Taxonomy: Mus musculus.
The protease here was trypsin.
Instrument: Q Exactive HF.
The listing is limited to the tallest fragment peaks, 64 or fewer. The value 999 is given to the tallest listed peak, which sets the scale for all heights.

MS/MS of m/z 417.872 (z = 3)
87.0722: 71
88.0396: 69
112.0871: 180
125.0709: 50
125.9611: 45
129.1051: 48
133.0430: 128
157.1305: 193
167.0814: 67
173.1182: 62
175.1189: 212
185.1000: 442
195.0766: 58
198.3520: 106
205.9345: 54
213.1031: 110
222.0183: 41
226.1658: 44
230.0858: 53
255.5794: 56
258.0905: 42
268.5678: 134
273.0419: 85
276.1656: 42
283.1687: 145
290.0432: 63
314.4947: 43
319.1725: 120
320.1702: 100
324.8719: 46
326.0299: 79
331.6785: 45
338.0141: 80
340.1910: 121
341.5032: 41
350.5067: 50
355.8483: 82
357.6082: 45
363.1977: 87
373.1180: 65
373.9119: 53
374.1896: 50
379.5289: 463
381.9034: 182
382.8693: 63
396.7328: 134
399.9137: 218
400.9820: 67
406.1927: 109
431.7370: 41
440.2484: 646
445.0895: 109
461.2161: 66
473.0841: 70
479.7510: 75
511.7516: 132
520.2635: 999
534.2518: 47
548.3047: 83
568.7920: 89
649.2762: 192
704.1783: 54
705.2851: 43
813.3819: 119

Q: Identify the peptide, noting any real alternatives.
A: {"DPC[+57.0215]SLNPHRR": "secure"}

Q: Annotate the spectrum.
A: a1 88.0396; R-NH3 immonium 112.0871; C(cam) immonium 133.0430; y1 175.1189; b2-H2O 195.0766; y4++ 283.1687; y5-NH3++ 331.6785; y5++ 340.1910; b3 373.1180; y9+++ 379.5289; y6++ 396.7328; y7-NH3++ 431.7370; y7++ 440.2484; y8-NH3++ 511.7516; y8++ 520.2635; y4-NH3 548.3047; y9++ 568.7920